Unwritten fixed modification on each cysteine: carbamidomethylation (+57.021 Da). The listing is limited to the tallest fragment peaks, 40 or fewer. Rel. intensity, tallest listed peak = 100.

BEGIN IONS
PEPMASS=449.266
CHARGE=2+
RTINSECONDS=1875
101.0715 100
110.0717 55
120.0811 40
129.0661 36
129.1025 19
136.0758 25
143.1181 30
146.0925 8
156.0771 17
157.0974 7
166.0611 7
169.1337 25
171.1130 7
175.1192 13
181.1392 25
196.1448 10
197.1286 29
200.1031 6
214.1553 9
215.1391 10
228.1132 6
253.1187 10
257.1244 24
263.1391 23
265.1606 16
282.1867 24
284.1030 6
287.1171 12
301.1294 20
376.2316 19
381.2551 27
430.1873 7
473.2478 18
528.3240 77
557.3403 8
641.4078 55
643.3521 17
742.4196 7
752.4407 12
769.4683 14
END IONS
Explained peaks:
mz,ion
175.1192,y1
528.3240,y4
641.4078,y5
769.4683,y6
257.1244,b2
752.4407,y6-NH3
101.0715,a1
Peptide: QQLQKPR (strong, 95%)
PTMs: none
Monoisotopic mass: 896.5192 Da
Explained intensity: 34%
Taxon: Homo sapiens

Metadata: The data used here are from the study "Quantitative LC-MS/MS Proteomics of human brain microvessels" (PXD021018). Species sampled: Homo sapiens. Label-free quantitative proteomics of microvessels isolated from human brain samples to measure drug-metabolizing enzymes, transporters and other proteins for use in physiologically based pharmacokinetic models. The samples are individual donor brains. Sample conditions: material: brain microvessels; extract: tryptic peptides (FASP). Protease used: trypsin. Fragment spectra were generated by HCD and measured on Q Exactive HF.